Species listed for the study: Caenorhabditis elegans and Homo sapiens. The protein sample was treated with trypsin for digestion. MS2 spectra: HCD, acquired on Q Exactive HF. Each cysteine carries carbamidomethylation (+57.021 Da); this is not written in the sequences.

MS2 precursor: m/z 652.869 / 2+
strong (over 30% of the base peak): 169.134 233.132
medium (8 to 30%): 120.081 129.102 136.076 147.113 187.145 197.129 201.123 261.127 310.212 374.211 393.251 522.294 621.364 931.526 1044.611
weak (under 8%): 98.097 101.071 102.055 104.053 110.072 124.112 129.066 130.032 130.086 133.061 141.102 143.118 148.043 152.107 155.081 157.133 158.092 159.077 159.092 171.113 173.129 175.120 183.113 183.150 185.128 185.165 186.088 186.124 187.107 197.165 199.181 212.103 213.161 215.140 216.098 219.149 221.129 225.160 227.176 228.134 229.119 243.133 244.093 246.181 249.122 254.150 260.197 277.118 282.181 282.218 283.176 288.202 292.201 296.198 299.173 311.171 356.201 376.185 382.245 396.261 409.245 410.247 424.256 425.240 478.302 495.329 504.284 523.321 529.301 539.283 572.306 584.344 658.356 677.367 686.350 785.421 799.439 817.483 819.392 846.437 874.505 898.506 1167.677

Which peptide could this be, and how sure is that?
M[Oxidation]ILGGPVVEFVK (secure, 99%)

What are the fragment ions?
{"imm(E)": 102.055, "imm(M)": 104.053, "imm(F)": 120.081, "y1-H2O": 129.102, "y1-NH3": 130.086, "int. LG-CO": 143.118, "y1": 147.113, "int. GP": 155.081, "int. LG": 171.113, "b2-CH4SO": 197.129, "int. IL-CO": 199.181, "int. VE-CO": 201.123, "int. GGP": 212.103, "int. IL": 227.176, "int. LGG": 228.134, "int. VE": 229.119, "a2": 233.132, "y2": 246.181, "int. EF-CO": 249.122, "int. GPV": 254.150, "b2": 261.127, "int. EF": 277.118, "int. PVV": 296.198, "b3-CH4SO": 310.212, "int. GGPV": 311.171, "b3-H2O": 356.201, "b3": 374.211, "int. VEF": 376.185, "y3": 393.251, "y7++": 409.245, "b5-CH4SO": 424.256, "int. PVVE": 425.240, "y4-H2O": 504.284, "y4": 522.294, "int. PVVEF": 572.306, "y5": 621.364, "y7": 817.483, "y8": 874.505, "y9": 931.526, "y10": 1044.611}

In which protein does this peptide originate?
Calx-beta domain-containing protein (ncx-3, G5ECW0, Caenorhabditis elegans), residues 464 to 475.

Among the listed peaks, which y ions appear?
y1, y2, y3, y4, y5, y7, y8, y9 and y10.

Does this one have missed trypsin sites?
Zero missed sites.

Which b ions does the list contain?
b2 and b3.